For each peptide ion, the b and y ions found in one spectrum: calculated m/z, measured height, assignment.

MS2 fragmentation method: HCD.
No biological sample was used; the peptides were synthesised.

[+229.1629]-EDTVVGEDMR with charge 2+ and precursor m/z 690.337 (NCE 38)
  175.119(25) <y1>
  306.159(100) <y2>
  359.213(5) <b1>
  421.186(5) <y3>
  474.240(24) <b2>
  575.287(13) <b3>
  607.250(2) <y5>
  674.356(22) <b4>
  706.319(2) <y6>
  773.424(11) <b5>
  805.387(2) <y7>
  830.446(5) <b6>
  906.435(10) <y8>
  959.488(4) <b7>
  1021.462(4) <y9>
  1074.515(20) <b8>
  1205.556(1) <b9>

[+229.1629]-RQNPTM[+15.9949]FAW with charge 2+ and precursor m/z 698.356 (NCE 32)
  205.097(57) <y1>
  276.134(39) <y2>
  363.216(6) <b4 2+>
  386.271(12) <b1>
  413.740(49) <b5 2+>
  423.203(4) <y3>
  487.258(100) <b6 2+>
  514.330(9) <b2>
  560.792(91) <b7 2+>
  596.311(98) <b8 2+>
  628.373(49) <b3>
  725.426(4) <b4>
  768.339(4) <y6>
  826.473(19) <b5>
  973.509(18) <b6>
  1120.577(10) <b7>
  1191.614(9) <b8>

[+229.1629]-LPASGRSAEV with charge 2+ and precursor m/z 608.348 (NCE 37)
  118.086(3) <y1>
  247.129(1) <y2>
  343.254(98) <b1>
  406.253(13) <b6 2+>
  437.225(3) <y9 2+>
  440.307(1) <b2>
  449.769(4) <b7 2+>
  485.288(3) <b8 2+>
  511.344(9) <b3>
  549.809(21) <b9 2+>
  561.299(1) <y5>
  598.376(7) <b4>
  618.321(2) <y6>
  655.398(4) <b5>
  705.353(5) <y7>
  776.390(7) <y8>
  873.442(100) <y9>

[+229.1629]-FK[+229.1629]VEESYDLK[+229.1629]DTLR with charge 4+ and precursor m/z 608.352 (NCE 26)
  175.119(19) <y1>
  288.203(1) <y2>
  367.752(5) <b2 2+>
  389.251(41) <y3>
  417.286(5) <b3 2+>
  431.271(1) <y5 2+>
  481.807(12) <b4 2+>
  487.813(100) <y6 2+>
  504.278(1) <y4>
  545.327(2) <y7 2+>
  546.329(13) <b5 2+>
  589.845(4) <b6 2+>
  626.859(1) <y8 2+>
  643.043(9) <b10 3+>
  670.375(9) <y9 2+>
  671.376(3) <b7 2+>
  681.385(89) <b11 3+>
  685.389(5) <y13 3+>
  715.068(13) <b12 3+>
  728.890(70) <b8 2+>
  734.896(7) <y10 2+>
  752.763(28) <b13 3+>
  799.417(3) <y11 2+>
  848.951(3) <y12 2+>

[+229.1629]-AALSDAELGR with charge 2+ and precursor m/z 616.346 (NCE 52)
  175.119(100) <y1>
  232.140(26) <y2>
  301.207(93) <b1>
  345.224(44) <y3>
  372.244(77) <b2>
  474.267(3) <y4>
  485.328(23) <b3>
  545.304(30) <y5>
  572.361(9) <b4>
  660.331(1) <y6>
  687.387(63) <b5>
  747.363(2) <y7>
  758.425(8) <b6>
  860.447(2) <y8>
  887.467(2) <b7>

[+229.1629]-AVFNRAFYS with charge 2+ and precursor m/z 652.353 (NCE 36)
  269.113(33) <y2>
  301.207(70) <b1>
  400.276(100) <b2>
  409.248(47) <b5 2+>
  444.766(17) <b6 2+>
  518.300(41) <b7 2+>
  547.344(64) <b3>
  599.832(30) <b8 2+>
  661.387(46) <b4>
  757.363(13) <y6>
  904.431(37) <y7>
  1003.500(46) <y8>
  1035.594(4) <b7>

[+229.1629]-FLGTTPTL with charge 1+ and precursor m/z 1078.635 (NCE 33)
  233.150(4) <y2>
  330.202(29) <y3>
  377.239(82) <b1>
  431.250(6) <y4>
  490.323(63) <b2>
  547.344(46) <b3>
  648.392(91) <b4>
  702.403(4) <y7>
  749.440(100) <b5>
  947.540(9) <b7>

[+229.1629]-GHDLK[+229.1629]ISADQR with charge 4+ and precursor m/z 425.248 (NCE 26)
  175.119(3) <y1>
  212.629(14) <b2 2+>
  270.142(40) <b3 2+>
  287.192(1) <b1>
  288.640(1) <y5 2+>
  303.178(43) <y2>
  326.684(18) <b4 2+>
  337.211(100) <b5 3+>
  345.182(1) <y6 2+>
  374.906(24) <b6 3+>
  403.917(9) <b7 3+>
  418.204(6) <y3>
  424.251(8) <b2>
  427.596(2) <b8 3+>
  465.938(25) <b9 3+>
  489.242(16) <y4>
  505.313(40) <b5 2+>
  523.811(40) <y7 2+>
  539.278(18) <b3>
  561.855(5) <b6 2+>
  576.274(50) <y5>
  580.353(12) <y8 2+>
  637.867(10) <y9 2+>
  689.358(18) <y6>

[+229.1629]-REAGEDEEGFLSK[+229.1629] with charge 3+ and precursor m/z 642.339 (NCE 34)
  193.639(1) <b1 2+>
  258.161(4) <b2 2+>
  288.700(2) <y3 2+>
  293.679(1) <b3 2+>
  322.190(2) <b4 2+>
  376.276(23) <y1>
  386.271(2) <b1>
  386.711(10) <b5 2+>
  444.225(100) <b6 2+>
  463.308(89) <y2>
  508.746(22) <b7 2+>
  515.314(1) <b2>
  573.267(29) <b8 2+>
  576.392(42) <y3>
  601.778(43) <b9 2+>
  675.312(26) <b10 2+>
  723.460(7) <y4>
  731.854(8) <b11 2+>
  772.415(2) <b5>
  775.370(2) <b12 2+>
  780.482(15) <y5>
  887.442(5) <b6>
  909.524(4) <y6>
  1016.485(2) <b7>
  1038.567(6) <y7>
  1145.527(2) <b8>
  1202.549(5) <b9>
  1349.617(2) <b10>

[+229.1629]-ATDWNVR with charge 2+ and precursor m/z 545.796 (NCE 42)
  175.119(69) <y1>
  274.187(10) <y2>
  301.207(19) <b1>
  388.230(5) <y3>
  402.255(10) <b2>
  517.282(100) <b3>
  574.310(70) <y4>
  689.337(6) <y5>
  703.361(16) <b4>
  790.384(7) <y6>
  817.404(19) <b5>

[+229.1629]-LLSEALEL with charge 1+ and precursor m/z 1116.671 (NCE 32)
  343.254(59) <b1>
  456.338(53) <b2>
  543.370(33) <b3>
  672.413(86) <b4>
  743.450(100) <b5>
  856.534(65) <b6>
  985.577(62) <b7>